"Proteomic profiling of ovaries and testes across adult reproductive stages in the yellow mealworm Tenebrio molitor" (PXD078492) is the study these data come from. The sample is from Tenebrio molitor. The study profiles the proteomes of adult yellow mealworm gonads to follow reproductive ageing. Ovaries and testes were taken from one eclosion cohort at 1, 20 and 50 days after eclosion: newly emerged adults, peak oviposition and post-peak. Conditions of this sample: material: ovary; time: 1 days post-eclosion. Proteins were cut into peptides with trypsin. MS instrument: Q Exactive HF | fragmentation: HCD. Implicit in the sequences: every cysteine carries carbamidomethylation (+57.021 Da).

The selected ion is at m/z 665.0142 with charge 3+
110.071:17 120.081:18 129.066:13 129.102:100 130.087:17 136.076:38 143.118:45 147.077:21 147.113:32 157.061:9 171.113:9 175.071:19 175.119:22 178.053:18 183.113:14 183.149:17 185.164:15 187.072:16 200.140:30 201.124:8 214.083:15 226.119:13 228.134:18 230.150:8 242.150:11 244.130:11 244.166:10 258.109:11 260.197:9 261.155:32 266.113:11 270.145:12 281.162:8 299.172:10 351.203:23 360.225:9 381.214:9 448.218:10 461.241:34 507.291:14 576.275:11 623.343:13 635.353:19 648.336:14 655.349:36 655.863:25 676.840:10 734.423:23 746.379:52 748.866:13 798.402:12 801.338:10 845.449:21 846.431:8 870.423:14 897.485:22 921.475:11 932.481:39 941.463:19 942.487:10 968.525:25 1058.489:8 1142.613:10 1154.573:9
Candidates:
  QVAVVGSGPSGLACAHQLNK	99%
Modified residues: only the fixed ones
Calculated mass: 1992.0211 Da
Precursor error: -0.2 ppm
Backbone bonds with an ion: 11 of 19
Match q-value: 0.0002
Organism: Tenebrio molitor
Measured neutral mass: 1992.021 Da
Order not fixed by the main ion series: Q1-V2, G6-S7, P9-L12, C14-H16, Q17-L18
Ion assignments:
110.071 17 imm(H)
120.081 18 unknown
129.066 13 unknown
129.102 100 y1-18
130.087 17 y1-17
136.076 38 unknown
143.118 45 unknown
147.077 21 unknown
147.113 32 y1
157.061 9 unknown
171.113 9 unknown
175.071 19 unknown
175.119 22 unknown
178.053 18 unknown
183.113 14 unknown
183.149 17 unknown
185.164 15 unknown
187.072 16 unknown
200.140 30 a2
201.124 8 unknown
214.083 15 unknown
226.119 13 unknown
228.134 18 b2
230.150 8 unknown
242.150 11 internal-GLA
244.130 11 y2-17
244.166 10 unknown
258.109 11 unknown
260.197 9 unknown
261.155 32 y2
266.113 11 unknown
270.145 12 unknown
281.162 8 b3-18
299.172 10 b3
351.203 23 unknown
360.225 9 unknown
381.214 9 b4-17
448.218 10 unknown
461.241 34 unknown
507.291 14 unknown
576.275 11 unknown
623.343 13 b7-18
635.353 19 unknown
648.336 14 y12^2
655.349 36 unknown
655.863 25 unknown
676.840 10 y13^2
734.423 23 unknown
746.379 52 b16^2
748.866 13 y15^2
798.402 12 y16^2
801.338 10 unknown
845.449 21 unknown
846.431 8 unknown
870.423 14 y7
897.485 22 unknown
921.475 11 b11-18
932.481 39 unknown
941.463 19 y8
942.487 10 unknown
968.525 25 unknown
1058.489 8 unknown
1142.613 10 unknown
1154.573 9 unknown
Likely also present: SSGEAYVQFVNK [z=2] - b2 175.071, y3 360.225, y4 507.291, y5 635.353, y6 734.423, y7 897.485, y8 968.525